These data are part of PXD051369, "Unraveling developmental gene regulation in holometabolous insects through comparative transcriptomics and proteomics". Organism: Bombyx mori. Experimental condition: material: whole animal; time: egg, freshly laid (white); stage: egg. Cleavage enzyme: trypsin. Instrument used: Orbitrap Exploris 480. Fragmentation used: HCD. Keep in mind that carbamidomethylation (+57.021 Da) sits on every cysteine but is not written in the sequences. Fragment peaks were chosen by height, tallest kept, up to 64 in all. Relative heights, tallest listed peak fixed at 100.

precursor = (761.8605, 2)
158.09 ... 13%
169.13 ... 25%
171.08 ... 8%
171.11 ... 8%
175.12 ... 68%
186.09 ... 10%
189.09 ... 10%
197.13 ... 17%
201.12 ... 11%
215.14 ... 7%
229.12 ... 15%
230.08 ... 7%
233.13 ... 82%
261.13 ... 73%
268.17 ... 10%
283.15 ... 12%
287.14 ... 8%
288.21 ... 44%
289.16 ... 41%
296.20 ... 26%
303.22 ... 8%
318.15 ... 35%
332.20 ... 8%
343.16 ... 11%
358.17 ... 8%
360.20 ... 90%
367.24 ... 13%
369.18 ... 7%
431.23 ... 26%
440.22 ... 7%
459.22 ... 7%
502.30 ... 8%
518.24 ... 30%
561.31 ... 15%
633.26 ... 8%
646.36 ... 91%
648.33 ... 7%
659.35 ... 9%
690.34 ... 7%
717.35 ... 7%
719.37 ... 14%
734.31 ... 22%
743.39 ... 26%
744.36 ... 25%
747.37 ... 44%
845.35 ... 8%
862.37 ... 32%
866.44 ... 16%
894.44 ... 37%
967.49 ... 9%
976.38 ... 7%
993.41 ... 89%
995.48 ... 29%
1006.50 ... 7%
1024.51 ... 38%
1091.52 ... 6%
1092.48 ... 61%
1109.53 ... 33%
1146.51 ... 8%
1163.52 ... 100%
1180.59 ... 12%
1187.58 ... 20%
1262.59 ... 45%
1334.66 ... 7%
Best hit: M(+15.99)LVAVMQTDNDNR
Estimated probability: 99%
Next best: none
Intensity explained: 55%
What each peak is:
- 158.09: y1-NH3
- 171.11: internal-VA
- 175.12: y1
- 197.13: b2-CH4SO
- 230.08: internal-DN
- 233.13: a2
- 261.13: b2
- 289.16: y2
- 296.20: b3-CH4SO
- 332.20: a3
- 360.20: b3
- 367.24: b4-CH4SO
- 431.23: b4
- 518.24: y4
- 633.26: y5
- 734.31: y6
- 845.35: y7-NH3
- 862.37: y7
- 976.38: y8-NH3
- 993.41: y8
- 1092.48: y9
- 1163.52: y10
- 1262.59: y11